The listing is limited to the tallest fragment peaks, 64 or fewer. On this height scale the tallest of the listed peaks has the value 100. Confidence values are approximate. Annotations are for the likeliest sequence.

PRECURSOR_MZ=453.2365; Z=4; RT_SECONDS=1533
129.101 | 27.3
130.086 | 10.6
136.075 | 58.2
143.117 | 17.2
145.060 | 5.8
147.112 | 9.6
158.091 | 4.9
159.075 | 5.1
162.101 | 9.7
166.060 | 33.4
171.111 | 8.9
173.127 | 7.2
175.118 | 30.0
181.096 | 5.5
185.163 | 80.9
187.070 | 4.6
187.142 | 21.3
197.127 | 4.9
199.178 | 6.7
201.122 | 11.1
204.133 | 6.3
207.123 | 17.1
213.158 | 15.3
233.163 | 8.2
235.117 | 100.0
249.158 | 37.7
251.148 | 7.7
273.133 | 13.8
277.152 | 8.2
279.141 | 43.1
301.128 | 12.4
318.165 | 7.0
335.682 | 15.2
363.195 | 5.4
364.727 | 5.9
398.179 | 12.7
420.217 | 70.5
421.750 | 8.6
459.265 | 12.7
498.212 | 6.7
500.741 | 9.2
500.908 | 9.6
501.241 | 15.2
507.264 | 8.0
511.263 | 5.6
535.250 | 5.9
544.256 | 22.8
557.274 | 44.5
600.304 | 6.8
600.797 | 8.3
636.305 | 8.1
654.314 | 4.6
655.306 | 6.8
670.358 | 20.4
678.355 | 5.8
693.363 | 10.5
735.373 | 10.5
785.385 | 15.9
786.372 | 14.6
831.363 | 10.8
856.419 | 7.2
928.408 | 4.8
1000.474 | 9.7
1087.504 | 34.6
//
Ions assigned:
mz,ion
175.12,y1
363.20,y3
420.22,y4
557.27,y5
279.14,y5^2+
670.36,y6
335.68,y6^2+
785.39,y7
856.42,y8
1000.47,y10
500.74,y10^2+
1087.50,y11
544.26,y11^2+
600.80,y12^2+
500.91,y14^3+
213.16,b2
158.09,y1-NH3
535.25,y11-H2O^2+
185.16,a2
145.06,int. SG
159.08,int. SA
173.13,int. IS-CO
187.07,int. AD
197.13,int. VP
201.12,int. IS
207.12,int. PH-CO
235.12,int. PH
249.16,int. YI-CO
251.15,int. LH
273.13,int. HY-CO
277.15,int. YI
301.13,int. HY
398.18,int. PHY
501.24,int. HYIS
511.26,int. PHYI
136.08,immonium Y
Top candidate: LVPHYISGSADLHGSTR, very high
Share of listed intensity explained: 72%; Bonds covered: 12 of 16; Protein match: Transketolase (PTTT1_LOCUS46362, A0A8J9SVE5); Residues: 387-403; Protein's organism: Phaeodactylum tricornutum; Measured neutral mass: 1808.917 Da; Residues the ladder does not order: L1-V2, H4-Y5, G8-S9, S15-T16

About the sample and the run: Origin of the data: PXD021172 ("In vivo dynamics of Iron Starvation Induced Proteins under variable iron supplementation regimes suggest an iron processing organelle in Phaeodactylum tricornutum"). Organism(s): Phaeodactylum tricornutum. Experimental condition: material: cells. Cleavage enzyme: trypsin. Spectra from Q Exactive Plus.